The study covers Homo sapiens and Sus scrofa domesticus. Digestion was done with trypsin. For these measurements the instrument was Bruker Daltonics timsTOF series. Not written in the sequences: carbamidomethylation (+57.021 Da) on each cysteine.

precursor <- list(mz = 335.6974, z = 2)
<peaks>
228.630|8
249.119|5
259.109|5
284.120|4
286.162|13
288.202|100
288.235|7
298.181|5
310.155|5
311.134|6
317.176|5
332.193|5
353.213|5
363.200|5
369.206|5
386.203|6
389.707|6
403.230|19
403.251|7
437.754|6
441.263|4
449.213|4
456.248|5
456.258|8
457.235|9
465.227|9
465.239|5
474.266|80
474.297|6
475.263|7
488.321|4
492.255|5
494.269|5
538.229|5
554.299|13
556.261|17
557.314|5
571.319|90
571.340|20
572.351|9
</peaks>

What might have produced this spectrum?
VPAAQGK (98%)

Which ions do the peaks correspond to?
571.32 [y6], 474.27 [y5], 403.23 [y4], 286.16 [y6^2], 386.20 [y4-NH3], 332.19 [y3]

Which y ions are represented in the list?
y3, y4, y5 and y6.

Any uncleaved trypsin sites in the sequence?
It has none.

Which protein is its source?
Homeobox protein cut-like (A0A8D1MCP5, Sus scrofa), residues 1409 to 1415 (not unique: other genes encoding it, 8).

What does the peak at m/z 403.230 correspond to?
m/z 403.230 corresponds to y4, i.e. the last 4 residues (AQGK), charge 1+.